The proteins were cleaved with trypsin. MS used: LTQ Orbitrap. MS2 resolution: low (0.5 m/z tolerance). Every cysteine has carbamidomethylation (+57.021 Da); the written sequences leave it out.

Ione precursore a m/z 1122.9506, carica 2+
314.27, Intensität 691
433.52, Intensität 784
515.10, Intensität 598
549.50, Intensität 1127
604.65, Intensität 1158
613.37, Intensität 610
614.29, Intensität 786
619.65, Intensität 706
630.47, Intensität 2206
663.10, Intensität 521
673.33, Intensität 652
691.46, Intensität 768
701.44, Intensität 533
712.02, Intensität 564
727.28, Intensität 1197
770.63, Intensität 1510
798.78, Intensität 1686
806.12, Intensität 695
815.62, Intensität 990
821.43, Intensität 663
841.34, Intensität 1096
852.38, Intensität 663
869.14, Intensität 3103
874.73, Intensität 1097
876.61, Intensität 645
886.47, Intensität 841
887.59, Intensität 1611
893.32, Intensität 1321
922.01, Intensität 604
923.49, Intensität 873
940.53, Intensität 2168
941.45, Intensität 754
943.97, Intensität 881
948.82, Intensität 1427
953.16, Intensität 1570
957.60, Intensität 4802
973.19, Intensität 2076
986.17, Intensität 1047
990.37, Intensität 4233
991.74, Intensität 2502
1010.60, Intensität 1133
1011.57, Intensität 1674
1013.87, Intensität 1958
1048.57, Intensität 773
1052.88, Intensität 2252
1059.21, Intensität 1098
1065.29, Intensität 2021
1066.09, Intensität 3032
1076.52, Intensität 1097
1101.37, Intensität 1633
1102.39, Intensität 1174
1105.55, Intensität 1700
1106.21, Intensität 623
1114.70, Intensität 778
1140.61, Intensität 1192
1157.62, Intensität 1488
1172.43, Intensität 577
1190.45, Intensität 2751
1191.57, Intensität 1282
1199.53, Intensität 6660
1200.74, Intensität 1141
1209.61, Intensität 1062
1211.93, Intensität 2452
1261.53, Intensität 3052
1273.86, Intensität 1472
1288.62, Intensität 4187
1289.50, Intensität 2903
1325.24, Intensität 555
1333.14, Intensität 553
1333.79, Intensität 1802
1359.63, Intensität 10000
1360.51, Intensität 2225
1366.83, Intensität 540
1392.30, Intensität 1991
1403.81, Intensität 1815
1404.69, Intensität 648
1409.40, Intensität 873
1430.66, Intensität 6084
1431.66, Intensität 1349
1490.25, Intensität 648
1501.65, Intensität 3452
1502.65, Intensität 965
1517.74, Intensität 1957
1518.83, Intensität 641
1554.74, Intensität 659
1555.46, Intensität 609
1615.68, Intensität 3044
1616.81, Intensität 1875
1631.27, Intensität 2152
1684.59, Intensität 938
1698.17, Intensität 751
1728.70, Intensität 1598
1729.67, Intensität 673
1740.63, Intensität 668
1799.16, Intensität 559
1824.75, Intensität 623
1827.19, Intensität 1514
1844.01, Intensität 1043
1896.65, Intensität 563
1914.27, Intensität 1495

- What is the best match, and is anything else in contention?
  M(ox)LAANLNAAAAEDS(ph)DEEEER
Estimated confidence: 0.99

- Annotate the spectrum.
  1359.63  y11+
1199.53  y9-H2O+
1430.66  y12+
957.60  b10+
990.37  y8-H3PO4+
1288.62  y10+
1501.65  y13+
1261.53  y11-H3PO4+
1615.68  y14+
1289.50  y10+ isotope
1360.51  y11+ isotope
630.47  b6+
940.53  b10-NH3+
1517.74  y14-H3PO4+
1616.81  y14+ isotope
1403.81  y13-H3PO4+
1011.57  b11-NH3+
1728.70  y15+
1157.62  b12+
1431.66  y12+ isotope
1140.61  b12-NH3+
1010.60  b11-H2O+
1844.01  b18-H3PO4+
815.62  b8+
1502.65  y13+ isotope
943.97  y18-H3PO4++
886.47  b9+
691.46  y5+
941.45  b10-NH3+ isotope
314.27  b3-H2O+
1729.67  y15+ isotope
1554.74  b15+
673.33  y5-H2O+
1404.69  y13-H3PO4+ isotope
1518.83  y14-H3PO4+ isotope
1824.75  y16-H2O+
613.37  b6-NH3+
922.01  y16++

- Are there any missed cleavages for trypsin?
  None were missed.